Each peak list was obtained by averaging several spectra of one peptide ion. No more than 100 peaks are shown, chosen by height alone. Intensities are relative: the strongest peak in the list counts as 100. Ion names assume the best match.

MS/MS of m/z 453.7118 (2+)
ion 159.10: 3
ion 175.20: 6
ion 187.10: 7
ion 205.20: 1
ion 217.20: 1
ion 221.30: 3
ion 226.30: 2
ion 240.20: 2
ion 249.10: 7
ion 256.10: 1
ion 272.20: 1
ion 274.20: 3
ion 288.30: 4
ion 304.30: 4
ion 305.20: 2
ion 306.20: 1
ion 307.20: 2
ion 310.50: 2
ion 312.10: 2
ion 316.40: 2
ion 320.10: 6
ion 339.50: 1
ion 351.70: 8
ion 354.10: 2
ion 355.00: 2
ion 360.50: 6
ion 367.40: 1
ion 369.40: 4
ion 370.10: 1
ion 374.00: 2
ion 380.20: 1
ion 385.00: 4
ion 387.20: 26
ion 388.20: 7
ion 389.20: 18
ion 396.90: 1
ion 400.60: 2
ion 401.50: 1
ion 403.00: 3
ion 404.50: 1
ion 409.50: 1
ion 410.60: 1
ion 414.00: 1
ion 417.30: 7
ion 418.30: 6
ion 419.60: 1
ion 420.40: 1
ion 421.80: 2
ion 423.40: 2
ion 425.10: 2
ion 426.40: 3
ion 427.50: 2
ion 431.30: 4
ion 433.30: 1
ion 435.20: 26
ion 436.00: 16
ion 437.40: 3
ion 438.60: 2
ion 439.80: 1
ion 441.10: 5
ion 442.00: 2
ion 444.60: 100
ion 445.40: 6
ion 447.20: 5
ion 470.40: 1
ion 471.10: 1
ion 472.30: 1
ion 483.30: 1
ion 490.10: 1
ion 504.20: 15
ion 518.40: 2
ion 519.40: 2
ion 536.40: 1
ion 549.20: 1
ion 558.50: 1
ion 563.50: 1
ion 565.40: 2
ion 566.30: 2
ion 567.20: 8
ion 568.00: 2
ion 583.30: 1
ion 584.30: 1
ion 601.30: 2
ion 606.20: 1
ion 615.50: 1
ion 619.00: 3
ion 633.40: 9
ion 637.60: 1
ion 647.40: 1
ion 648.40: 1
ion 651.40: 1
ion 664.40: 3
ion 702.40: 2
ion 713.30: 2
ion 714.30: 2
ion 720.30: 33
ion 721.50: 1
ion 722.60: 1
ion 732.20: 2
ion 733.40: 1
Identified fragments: [(444.60, "p-H2O^2"), (720.30, "y(6)"), (387.20, "y(7)-H2O^2"), (504.20, "y(4)"), (633.40, "y(5)"), (417.30, "y(3)"), (187.10, "b(2)"), (175.20, "y(1)"), (288.30, "y(2)"), (159.10, "a(2)"), (274.20, "b(3)"), (601.30, "b(6)-H2O"), (714.30, "b(7)-H2O")]
Potential peptides:
* DASESEIR, 99%
Formula: C35H59N11O17
Protein: DnaJ-related protein spj1 (spj1, O94625)
Location: 17-24
Organism: Schizosaccharomyces pombe
Order not shown by the fragments: D1-A2

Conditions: The sample comes from Schizosaccharomyces pombe. Fragmentation type: CID. Fragment tolerance: 0.5 m/z.